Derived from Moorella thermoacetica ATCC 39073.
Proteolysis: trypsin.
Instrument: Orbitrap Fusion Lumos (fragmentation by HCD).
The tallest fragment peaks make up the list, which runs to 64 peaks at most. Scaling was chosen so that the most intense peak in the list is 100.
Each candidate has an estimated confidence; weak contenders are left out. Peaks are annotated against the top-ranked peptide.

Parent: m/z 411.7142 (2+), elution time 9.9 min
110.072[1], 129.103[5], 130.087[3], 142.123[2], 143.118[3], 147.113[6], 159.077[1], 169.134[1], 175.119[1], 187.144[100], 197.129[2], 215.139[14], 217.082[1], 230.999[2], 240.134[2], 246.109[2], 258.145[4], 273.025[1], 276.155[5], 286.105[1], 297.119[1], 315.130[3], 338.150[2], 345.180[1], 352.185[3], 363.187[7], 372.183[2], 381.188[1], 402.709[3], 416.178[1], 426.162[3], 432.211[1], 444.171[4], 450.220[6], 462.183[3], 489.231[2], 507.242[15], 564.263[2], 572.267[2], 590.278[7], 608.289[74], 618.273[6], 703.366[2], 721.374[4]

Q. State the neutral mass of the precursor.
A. Using (m/z − 1.00728) × 2, the mass is 821.414 Da.

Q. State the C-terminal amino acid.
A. Lysine, K.

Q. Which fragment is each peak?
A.
y1	147.113
y2	276.155
y3	363.187
y4	450.220
y5	507.242
y6	608.289
y7	721.374
b2	215.139
y1-H2O	129.103
y1-NH3	130.087
y2-H2O	258.145
y3-H2O	345.180
y4-H2O	432.211
y5-H2O	489.231
y6-H2O	590.278
y7-H2O	703.366
y7-H2O(2+)	352.185
b2-H2O	197.129
a2	187.144
precursor-H2O(2+)	402.709
int(TG)	159.077
int(SE)	217.082
int(TGS)	246.109

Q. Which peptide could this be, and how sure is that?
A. TLTGSSEK, 99%

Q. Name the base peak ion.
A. m/z 187.144: a2, the first 2 residues (TL), charge 1+, minus CO.

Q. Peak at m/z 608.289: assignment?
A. At m/z 608.289 the ion is y6, which denotes the last 6 residues (TGSSEK), charge 1+.

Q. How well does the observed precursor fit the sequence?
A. Against the calculated m/z of 411.7138, the error is +1.0 ppm.